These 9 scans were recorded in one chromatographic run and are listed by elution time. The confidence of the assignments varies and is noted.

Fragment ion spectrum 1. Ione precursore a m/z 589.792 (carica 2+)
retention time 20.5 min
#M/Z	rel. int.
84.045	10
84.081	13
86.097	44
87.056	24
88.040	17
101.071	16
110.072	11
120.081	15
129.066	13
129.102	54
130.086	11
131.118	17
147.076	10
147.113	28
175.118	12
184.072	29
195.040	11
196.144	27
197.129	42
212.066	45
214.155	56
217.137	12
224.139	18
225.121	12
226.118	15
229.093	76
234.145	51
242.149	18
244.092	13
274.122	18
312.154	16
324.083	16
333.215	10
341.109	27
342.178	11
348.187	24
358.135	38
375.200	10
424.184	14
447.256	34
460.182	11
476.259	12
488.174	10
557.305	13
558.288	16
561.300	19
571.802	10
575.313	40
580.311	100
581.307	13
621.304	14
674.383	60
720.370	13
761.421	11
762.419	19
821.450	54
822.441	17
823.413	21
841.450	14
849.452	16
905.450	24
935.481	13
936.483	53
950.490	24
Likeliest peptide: IC[Carbamidomethyl]NAVM[Oxidation]VAER
Confidence: 45%
Runners-up: something else (55%)
Marked peaks:
ion	m/z
immonium E-H2O	84.045
immonium L/I	86.097
immonium N	87.056
y(1)	175.118
b(2)	274.122
y(3)	375.200
y(5)-CH4SO	557.305
y(5)	621.304
y(6)	720.370
y(8)-CH4SO	841.450
y(8)	905.450

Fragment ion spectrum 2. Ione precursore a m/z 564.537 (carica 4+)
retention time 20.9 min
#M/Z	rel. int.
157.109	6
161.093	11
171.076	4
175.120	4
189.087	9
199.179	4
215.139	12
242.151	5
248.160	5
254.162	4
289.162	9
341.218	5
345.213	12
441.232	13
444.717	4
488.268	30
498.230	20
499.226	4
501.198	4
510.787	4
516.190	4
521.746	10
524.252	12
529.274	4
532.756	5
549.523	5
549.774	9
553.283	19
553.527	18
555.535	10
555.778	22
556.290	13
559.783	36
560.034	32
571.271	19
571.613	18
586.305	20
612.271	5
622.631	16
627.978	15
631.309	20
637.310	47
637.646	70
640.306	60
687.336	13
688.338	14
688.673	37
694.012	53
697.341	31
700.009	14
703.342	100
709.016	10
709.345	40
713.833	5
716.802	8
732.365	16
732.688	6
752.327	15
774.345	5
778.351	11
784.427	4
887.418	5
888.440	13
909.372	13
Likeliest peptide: RPEDNLRPEGDFERPTPTK picked at isotope +1
Confidence: 99%
Protein's organism: Psylliodes chrysocephalus | Residues whose order the peaks leave open: E3-D4, L6-R7, P8-D11, P15-T16
Marked peaks:
ion	m/z
y(2)	248.160
b(2)	254.162
y(3)	345.213
b(7)++	441.232
y(8)++	488.268
b(4)	498.230
prec-H2O++++	559.783
prec-NH3++++	560.034
b(14)+++	571.271
y(15)+++	586.305
b(5)	612.271
b(16)+++	637.310
b(16)+++ 13C	637.646
b(11)++	640.306
y(12)++	687.336
y(18)+++	700.009
b(18)+++	703.342
b(12)++	713.833
b(13)++	778.351

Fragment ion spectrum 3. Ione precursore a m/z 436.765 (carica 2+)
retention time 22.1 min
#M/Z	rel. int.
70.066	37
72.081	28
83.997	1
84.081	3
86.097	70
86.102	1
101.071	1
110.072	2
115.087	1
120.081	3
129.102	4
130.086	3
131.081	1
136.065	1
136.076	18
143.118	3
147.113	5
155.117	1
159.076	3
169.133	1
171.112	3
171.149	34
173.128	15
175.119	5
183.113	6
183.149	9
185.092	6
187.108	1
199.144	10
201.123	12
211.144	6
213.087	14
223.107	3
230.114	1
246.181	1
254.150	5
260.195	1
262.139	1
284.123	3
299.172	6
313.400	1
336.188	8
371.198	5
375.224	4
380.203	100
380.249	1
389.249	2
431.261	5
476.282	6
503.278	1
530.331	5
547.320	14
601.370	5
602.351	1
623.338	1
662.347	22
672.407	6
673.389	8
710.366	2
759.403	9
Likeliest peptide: VVAVQIDK picked at isotope +1
Confidence: 85%
Runners-up: something else (15%)
Protein's organism: Psylliodes chrysocephalus | Residues whose order the peaks leave open: none
Marked peaks:
ion	m/z
immonium V	72.081
immonium K-NH3	84.081
immonium L/I	86.097
immonium Q	101.071
y(1)-H2O	129.102
y(1)-NH3	130.086
y(1)	147.113
a(2)	171.149
b(2)	199.144
y(2)	262.139
AVQ internal	299.172
y(3)	375.224
y(4)	503.278
y(5)	602.351
y(6)	673.389

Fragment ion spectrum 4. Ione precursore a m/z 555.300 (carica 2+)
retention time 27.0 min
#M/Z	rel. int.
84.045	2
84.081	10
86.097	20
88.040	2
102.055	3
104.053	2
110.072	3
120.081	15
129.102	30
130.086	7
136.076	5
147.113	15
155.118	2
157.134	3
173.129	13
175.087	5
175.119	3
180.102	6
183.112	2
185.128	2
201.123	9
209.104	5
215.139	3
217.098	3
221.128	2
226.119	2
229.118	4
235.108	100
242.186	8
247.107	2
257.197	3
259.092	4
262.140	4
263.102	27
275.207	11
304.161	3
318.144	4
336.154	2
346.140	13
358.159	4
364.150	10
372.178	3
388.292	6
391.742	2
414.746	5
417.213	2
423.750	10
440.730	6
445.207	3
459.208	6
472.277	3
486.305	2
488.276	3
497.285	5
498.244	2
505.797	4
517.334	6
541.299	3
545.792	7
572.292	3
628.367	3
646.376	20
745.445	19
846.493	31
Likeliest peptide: DFTVEELKK picked at isotope +1
Confidence: 99%
Protein's organism: Psylliodes chrysocephalus | Residues whose order the peaks leave open: none
Marked peaks:
ion	m/z
immonium E-H2O	84.045
immonium K-NH3	84.081
immonium L/I	86.097
a(1)	88.040
immonium E	102.055
immonium F	120.081
y(1)-H2O	129.102
y(1)-NH3	130.086
y(1)	147.113
TV-CO internal	173.129
TV-H2O internal	183.112
TV internal	201.123
VE internal	229.118
a(2)	235.108
LK internal	242.186
y(2)-H2O	257.197
EE internal	259.092
b(2)	263.102
y(2)	275.207
a(3)	336.154
b(3)-H2O	346.140
VEE internal	358.159
b(3)	364.150
EEL internal	372.178
y(3)	388.292
y(7)-H2O++	414.746
y(7)++	423.750
b(4)-H2O	445.207
TVEE internal	459.208
y(8)-H2O++	488.276
y(8)++	497.285
y(4)	517.334
prec-H2O++	545.792
y(5)-H2O	628.367
y(5)	646.376
y(6)	745.445
y(7)	846.493

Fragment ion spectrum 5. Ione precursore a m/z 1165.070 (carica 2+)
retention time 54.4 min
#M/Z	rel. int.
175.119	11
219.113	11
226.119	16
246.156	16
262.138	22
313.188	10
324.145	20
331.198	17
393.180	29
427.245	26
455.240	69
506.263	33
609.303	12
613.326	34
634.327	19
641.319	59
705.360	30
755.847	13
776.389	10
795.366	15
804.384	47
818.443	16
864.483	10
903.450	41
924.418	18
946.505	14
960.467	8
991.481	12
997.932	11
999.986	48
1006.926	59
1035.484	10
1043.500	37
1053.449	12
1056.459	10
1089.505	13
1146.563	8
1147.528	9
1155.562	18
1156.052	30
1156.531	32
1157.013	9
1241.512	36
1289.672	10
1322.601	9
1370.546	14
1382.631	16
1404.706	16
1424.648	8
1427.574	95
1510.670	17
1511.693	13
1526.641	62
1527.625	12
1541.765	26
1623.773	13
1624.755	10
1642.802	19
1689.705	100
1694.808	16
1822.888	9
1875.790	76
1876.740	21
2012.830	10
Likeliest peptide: IESPQMTHDETIQLAQLMDK picked at isotope +1
Confidence: 99%
Protein's organism: Psylliodes chrysocephalus | Residues whose order the peaks leave open: I1-E2, P4-M6, E10-I12, D19-K20
Marked peaks:
ion	m/z
y(2)	262.138
QLA internal	313.188
y(3)	393.180
y(4)	506.263
y(5)	634.327
y(6)	705.360
b(13)++	755.847
y(7)	818.443
b(8)	924.418
y(8)	946.505
y(17)-NH3++	991.481
y(17)++	999.986
y(18)++	1043.500
prec-H2O++	1155.562
prec-NH3++	1156.052
y(11)	1289.672
b(12)	1382.631
y(12)	1404.706
b(13)	1510.670
y(13)	1541.765
b(14)	1623.773
y(14)	1642.802
b(15)	1694.808
b(16)	1822.888

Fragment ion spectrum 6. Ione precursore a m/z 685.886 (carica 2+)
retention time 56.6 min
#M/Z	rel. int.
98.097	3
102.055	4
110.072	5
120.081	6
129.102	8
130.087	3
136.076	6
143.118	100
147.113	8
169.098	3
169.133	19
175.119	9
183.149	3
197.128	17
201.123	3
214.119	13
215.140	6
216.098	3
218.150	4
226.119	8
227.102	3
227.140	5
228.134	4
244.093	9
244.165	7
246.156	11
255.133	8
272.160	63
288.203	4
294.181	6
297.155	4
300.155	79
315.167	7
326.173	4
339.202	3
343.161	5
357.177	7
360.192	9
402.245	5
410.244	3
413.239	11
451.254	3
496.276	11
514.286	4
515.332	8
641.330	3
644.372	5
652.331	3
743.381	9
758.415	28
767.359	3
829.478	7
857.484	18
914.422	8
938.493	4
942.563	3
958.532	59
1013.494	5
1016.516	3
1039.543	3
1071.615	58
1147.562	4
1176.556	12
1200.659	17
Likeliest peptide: [Carbamidomethyl]-LEITVNELNIR
Confidence: 80%
Runners-up: something else (20%)
Marked peaks:
ion	m/z
immonium E	102.055
a(1)	143.118
y(1)	175.119
IT-H2O internal	197.128
TV internal	201.123
VN internal	214.119
IT internal	215.140
NE-CO internal	216.098
LN internal	228.134
NE internal	244.093
a(2)	272.160
y(2)	288.203
TVN-H2O internal	297.155
b(2)	300.155
TVN internal	315.167
VNE internal	343.161
NEL internal	357.177
y(3)	402.245
b(3)	413.239
b(4)-H2O	496.276
b(4)	514.286
y(4)	515.332
y(5)	644.372
y(6)	758.415
y(7)	857.484
y(8)	958.532
y(9)	1071.615
y(10)	1200.659

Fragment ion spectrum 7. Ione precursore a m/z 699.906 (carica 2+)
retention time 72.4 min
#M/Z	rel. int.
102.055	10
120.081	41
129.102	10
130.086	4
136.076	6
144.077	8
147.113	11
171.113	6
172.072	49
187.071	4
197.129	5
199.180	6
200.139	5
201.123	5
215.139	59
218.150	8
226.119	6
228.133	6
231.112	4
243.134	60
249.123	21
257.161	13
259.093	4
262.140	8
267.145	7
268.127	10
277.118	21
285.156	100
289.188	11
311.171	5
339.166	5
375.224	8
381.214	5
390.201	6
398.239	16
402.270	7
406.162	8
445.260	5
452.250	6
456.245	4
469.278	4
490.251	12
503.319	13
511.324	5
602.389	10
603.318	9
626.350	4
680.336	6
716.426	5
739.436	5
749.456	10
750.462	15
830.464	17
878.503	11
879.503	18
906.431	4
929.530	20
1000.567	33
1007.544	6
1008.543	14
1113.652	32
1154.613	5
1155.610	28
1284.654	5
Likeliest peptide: NGLLAVNILDIDK picked at isotope +1
Confidence: 99%
Protein's organism: Psylliodes chrysocephalus | Residues whose order the peaks leave open: N1-G2
Marked peaks:
ion	m/z
y(1)-H2O	129.102
y(1)-NH3	130.086
a(2)	144.077
y(1)	147.113
GL internal	171.113
b(2)	172.072
NI-CO internal	200.139
NI internal	228.133
a(3)	257.161
y(2)	262.140
b(3)-H2O	267.145
b(3)-NH3	268.127
b(3)	285.156
y(3)	375.224
b(4)-NH3	381.214
b(4)	398.239
b(5)-NH3	452.250
NILD internal	456.245
b(5)	469.278
y(4)	490.251
y(6)	716.426
y(7)	830.464
y(8)	929.530
y(9)	1000.567
y(10)	1113.652

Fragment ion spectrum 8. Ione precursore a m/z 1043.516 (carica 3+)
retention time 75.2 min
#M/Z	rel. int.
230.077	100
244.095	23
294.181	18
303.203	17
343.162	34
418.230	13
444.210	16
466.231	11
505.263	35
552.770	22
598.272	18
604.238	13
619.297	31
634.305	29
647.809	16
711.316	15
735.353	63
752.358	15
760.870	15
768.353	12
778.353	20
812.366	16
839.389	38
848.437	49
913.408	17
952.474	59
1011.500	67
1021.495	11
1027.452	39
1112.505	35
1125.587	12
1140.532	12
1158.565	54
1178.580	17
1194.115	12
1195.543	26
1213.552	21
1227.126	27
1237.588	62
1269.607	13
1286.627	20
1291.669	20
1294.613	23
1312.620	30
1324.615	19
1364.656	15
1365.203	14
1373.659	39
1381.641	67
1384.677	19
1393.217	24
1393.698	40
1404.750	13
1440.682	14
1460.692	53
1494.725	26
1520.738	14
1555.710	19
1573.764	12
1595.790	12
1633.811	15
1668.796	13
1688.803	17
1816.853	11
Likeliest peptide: DNLGGGEVTQIDHLAIIGSPINTTNMGDFK picked at isotope +1
Confidence: 90%
Protein's organism: Psylliodes chrysocephalus | Residues whose order the peaks leave open: D1-N2, G4-A15, N25-M26, G27-D28, F29-K30
Marked peaks:
ion	m/z
b(2)	230.077
GGE internal	244.095
y(2)	294.181
b(3)	343.162
y(4)	466.231
y(11)++	619.297
y(6)	711.316
b(15)-NH3++	752.358
b(15)++	760.870
y(7)	812.366
y(8)	913.408
y(9)	1027.452
y(10)	1140.532
y(11)	1237.588
y(12)	1324.615
y(13)	1381.641
y(27)-NH3++	1384.677
y(14)	1494.725
b(15)	1520.738
b(16)	1633.811

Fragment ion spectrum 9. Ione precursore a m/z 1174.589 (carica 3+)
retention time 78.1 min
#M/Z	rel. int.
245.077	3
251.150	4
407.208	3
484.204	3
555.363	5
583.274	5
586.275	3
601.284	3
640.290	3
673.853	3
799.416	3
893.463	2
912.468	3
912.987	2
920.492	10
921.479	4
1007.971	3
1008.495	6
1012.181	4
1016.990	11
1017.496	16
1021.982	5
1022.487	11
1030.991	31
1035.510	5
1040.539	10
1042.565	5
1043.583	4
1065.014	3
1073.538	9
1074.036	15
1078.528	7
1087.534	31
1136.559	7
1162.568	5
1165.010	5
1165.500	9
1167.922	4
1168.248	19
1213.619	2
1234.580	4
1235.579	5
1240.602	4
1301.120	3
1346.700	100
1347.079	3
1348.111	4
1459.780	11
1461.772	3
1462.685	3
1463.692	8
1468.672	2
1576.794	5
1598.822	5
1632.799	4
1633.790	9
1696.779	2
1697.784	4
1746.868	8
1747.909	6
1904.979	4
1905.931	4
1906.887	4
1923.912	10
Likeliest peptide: ELEDVLQGRPPSMEDLNHLPLTDASILETMR picked at isotope +2
Confidence: 90%
Protein's organism: Psylliodes chrysocephalus | Residues whose order the peaks leave open: E1-V5, L6-R9, P10-D15, L16-N17, P20-L21, A24-E28, T29-R31
Marked peaks:
ion	m/z
ED internal	245.077
HL internal	251.150
y(3)	407.208
b(5)	586.275
y(12)++	673.853
y(8)	920.492
y(9)-H2O	1017.496
b(18)-H2O++	1021.982
b(18)-NH3++	1022.487
b(18)++	1030.991
y(9)	1035.510
b(9)	1040.539
b(19)-H2O++	1078.528
b(19)++	1087.534
y(10)	1136.559
prec-H2O+++	1167.922
prec-NH3+++	1168.248
y(22)++	1240.602
y(12)	1346.700
y(13)	1459.780
b(15)	1696.779
b(15) 13C	1697.784
b(17)-H2O	1905.931
b(17)-NH3	1906.887
b(17)	1923.912

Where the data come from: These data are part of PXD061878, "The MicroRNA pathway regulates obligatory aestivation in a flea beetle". organism=Psylliodes chrysocephalus. Recorded for this sample: material: whole body, adult females (pool of 4). Digestion was done with trypsin. Setup: Q Exactive, HCD.